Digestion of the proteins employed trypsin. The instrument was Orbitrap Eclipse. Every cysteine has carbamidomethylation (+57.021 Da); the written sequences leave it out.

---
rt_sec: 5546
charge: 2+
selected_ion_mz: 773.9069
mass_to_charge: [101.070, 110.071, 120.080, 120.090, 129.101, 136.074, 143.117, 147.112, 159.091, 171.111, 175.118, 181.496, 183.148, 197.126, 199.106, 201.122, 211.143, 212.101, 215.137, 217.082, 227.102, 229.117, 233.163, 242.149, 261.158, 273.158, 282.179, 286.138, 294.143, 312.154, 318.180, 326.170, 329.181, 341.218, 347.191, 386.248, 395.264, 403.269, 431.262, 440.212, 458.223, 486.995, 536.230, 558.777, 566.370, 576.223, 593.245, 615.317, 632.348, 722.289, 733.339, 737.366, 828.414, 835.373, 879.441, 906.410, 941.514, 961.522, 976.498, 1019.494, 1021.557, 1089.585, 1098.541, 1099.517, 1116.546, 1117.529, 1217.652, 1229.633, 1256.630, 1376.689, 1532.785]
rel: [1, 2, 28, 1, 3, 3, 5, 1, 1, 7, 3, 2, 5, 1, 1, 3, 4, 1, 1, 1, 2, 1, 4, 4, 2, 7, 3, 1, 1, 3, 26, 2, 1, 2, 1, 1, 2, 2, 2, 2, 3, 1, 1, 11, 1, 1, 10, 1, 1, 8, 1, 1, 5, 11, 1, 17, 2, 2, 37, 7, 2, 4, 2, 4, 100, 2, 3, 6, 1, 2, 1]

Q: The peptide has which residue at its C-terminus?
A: The residue is arginine (R).

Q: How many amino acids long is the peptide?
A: Length: 14 residues.

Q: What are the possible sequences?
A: GIFLPLALEGCSNR
Certainty: 99%

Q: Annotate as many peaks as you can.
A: y_10 at 1116.546 | Imm-F at 120.080 | b_3 at 318.180 | y_8 at 906.410 | y_7 at 835.373 | y_10(2+) at 558.777 | y_5 at 593.245 | y_6 at 722.289 | y_9 at 1019.494 | b_2 at 171.111 | y_11 at 1229.633 | internal-LP-CO at 183.148 | a_2 at 143.117 | internal-IF-CO at 233.163 | internal-LP at 211.143 | y_10-NH3 at 1099.517 | internal-PLA at 282.179 | y_1 at 175.118 | y_12 at 1376.689 | b_4 at 431.262 | a_4 at 403.269 | internal-IF at 261.158 | internal-LPLA at 395.264 | y_10-H2O at 1098.541 | y_5-NH3 at 576.223 | y_11(2+) at 615.317 | y_4 at 536.230

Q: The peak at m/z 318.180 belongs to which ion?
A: m/z 318.180 is identified as b_3, representing the first 3 residues (GIF), charge 1+.

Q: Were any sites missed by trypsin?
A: Zero.